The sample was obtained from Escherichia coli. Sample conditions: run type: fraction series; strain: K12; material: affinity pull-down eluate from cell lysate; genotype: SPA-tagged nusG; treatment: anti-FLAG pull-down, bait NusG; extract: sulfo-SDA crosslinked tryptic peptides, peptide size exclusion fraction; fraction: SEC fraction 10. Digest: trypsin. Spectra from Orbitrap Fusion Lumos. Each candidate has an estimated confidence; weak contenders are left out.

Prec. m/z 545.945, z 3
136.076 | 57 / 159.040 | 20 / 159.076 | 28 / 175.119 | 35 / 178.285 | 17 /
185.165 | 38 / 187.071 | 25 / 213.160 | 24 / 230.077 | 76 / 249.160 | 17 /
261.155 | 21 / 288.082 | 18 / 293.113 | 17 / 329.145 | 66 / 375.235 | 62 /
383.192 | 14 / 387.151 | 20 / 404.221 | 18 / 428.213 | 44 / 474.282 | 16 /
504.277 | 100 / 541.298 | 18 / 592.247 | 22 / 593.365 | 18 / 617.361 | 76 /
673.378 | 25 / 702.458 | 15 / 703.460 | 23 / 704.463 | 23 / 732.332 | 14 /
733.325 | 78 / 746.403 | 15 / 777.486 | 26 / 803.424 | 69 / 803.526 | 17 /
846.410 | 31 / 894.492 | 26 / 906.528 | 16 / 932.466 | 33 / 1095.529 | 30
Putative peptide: DNVVIYEGELESLR (prob. 99%)
PTMs: none; Calculated mass: 1634.8152 Da; Backbone bonds with an ion: 11 of 13; Source protein: Translation initiation factor IF-2 (infB, P0A706); Protein's organism: Escherichia coli
Interpreted peaks: 175.119 = y1 | 375.235 = y3 | 504.277 = y4 | 617.361 = y5 | 746.403 = y6 | 803.424 = y7 | 932.466 = y8 | 1095.529 = y9 | 230.077 = b2 | 329.145 = b3 | 428.213 = b4 | 541.298 = b5 | 159.076 = EG-CO internal | 185.165 = VI-CO internal | 187.071 = EG internal | 213.160 = VI internal | 293.113 = YE internal | 136.076 = Imm-Y